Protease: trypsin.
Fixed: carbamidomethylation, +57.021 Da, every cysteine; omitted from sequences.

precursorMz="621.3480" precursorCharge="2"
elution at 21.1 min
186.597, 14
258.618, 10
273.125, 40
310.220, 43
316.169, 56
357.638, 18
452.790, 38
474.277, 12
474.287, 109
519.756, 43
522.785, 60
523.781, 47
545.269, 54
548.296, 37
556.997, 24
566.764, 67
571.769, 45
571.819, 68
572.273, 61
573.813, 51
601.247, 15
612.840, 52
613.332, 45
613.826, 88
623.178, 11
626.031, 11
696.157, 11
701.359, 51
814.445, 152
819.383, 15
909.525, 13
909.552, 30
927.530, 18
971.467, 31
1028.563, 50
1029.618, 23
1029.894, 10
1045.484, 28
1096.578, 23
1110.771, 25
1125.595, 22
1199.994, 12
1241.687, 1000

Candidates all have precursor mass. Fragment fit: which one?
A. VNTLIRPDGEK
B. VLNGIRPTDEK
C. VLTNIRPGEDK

A, sequence VNTLIRPDGEK. Looking at matched b and y ions, we get 7 for A, 2 for B and 4 for C.

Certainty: confident
Peak labels: 701.359 (y6+), 814.445 (y7+), 927.530 (y8+), 1028.563 (y9+), 571.819 (y10++), 909.525 (b8+), 548.296 (b10++), 1125.595 (y10-NH3+), 612.840 (p-NH3++), 1241.687 (p+)